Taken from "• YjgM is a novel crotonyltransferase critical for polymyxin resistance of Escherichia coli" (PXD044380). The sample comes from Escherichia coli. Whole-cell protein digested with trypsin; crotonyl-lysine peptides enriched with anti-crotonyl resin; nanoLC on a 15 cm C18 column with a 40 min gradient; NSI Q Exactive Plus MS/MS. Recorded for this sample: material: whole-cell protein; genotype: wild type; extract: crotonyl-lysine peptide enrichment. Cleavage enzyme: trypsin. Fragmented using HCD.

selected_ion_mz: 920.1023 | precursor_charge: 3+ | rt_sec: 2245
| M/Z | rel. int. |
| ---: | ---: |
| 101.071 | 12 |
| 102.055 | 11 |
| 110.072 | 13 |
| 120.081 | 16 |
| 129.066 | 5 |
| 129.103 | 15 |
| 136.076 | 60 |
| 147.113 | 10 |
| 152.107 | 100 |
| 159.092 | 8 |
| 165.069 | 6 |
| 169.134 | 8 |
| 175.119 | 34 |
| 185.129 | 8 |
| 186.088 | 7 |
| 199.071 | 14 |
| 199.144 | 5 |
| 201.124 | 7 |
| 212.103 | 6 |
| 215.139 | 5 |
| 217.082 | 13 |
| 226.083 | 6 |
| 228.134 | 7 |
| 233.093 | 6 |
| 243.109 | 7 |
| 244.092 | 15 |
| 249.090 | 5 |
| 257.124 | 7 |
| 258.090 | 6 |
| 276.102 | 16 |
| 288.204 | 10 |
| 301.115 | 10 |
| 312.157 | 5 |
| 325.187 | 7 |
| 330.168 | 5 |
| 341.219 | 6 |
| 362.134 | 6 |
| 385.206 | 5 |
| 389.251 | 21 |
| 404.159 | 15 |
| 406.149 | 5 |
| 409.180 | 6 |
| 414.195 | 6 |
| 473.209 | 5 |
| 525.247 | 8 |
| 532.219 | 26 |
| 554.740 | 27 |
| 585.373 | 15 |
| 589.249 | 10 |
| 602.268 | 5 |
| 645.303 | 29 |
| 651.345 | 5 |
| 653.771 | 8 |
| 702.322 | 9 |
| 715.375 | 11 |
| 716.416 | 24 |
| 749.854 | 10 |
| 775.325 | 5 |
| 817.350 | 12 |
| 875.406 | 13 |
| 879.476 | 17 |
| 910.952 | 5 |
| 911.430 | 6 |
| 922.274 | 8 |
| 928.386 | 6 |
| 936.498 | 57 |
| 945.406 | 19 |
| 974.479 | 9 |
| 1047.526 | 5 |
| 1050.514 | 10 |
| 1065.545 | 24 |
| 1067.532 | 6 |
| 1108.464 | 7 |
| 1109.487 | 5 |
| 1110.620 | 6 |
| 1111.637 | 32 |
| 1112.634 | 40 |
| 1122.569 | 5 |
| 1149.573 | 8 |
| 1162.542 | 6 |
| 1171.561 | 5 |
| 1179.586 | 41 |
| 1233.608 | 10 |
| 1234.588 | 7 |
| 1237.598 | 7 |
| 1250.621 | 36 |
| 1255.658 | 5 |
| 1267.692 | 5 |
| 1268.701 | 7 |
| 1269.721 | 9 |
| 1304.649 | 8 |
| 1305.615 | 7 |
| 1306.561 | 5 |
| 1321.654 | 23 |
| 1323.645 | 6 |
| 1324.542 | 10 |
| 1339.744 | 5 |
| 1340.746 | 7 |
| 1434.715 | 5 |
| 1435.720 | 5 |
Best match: M[+15.9949]QQQLGDQYSELAANEGYMK[+68.0262]TLR
Reliability: 99%
PTMs: oxidation on M1 and crotonylation on K20; Formula: C117H184N32O41S2; Matched intensity: 53%; Cleavages seen: 20 of 22; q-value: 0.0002; Protein: Periplasmic chaperone PpiD (ppiD, P0ADY1); Measured neutral mass: 2757.285 Da
Peaks accounted for: 101.071 Q immonium; 102.055 E immonium; 136.076 Y immonium; 175.119 y_1; 185.129 internal-LA; 186.088 internal-AN; 199.071 internal-SE-H2O; 212.103 b_2-CH4SO; 215.139 internal-TL; 217.082 internal-SE; 244.092 internal-DQ; 257.124 internal-QQ; 258.090 b_2-H2O; 276.102 b_2; 288.204 y_2; 301.115 internal-GDQ; 312.157 internal-SEL-H2O; 330.168 internal-SEL; 385.206 internal-ELAA; 389.251 y_3; 404.159 b_3; 414.195 internal-QLGD; 532.219 b_4; 585.373 y_4; 645.303 b_5; 702.322 b_6; 716.416 y_5; 817.350 b_7; 879.476 y_6; 928.386 b_8-NH3; 936.498 y_7; 945.406 b_8; 1047.526 y_8-H2O; 1065.545 y_8; 1108.464 b_9; 1179.586 y_9; 1233.608 y_10-NH3; 1250.621 y_10; 1321.654 y_11; 1324.542 b_11